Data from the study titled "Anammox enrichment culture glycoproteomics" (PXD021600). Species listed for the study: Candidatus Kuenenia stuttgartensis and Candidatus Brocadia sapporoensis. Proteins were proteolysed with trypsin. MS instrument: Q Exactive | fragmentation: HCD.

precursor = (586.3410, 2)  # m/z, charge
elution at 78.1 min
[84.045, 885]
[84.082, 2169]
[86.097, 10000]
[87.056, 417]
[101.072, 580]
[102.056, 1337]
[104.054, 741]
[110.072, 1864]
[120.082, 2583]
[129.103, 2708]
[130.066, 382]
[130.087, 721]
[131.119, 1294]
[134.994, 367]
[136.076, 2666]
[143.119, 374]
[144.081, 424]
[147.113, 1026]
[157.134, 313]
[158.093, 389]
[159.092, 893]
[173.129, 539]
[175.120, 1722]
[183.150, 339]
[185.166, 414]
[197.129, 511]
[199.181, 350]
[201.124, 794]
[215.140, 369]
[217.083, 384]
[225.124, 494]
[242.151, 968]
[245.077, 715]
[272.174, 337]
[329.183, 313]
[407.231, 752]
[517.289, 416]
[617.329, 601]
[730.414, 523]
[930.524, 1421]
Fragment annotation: 175.120 (y(1)), 617.329 (y(5)), 730.414 (y(6)), 930.524 (y(8)), 242.151 (b(2)), 329.183 (b(3)), 158.093 (y(1)-NH3), 225.124 (b(2)-NH3), 84.045 (imm. E-H2O), 86.097 (imm. L/I), 101.072 (imm. Q), 102.056 (imm. E)
Leading candidate: LQSLLAELER (99%)
Precursor error: +5.6 ppm
Order not shown by the fragments: L1-Q2, A6-E9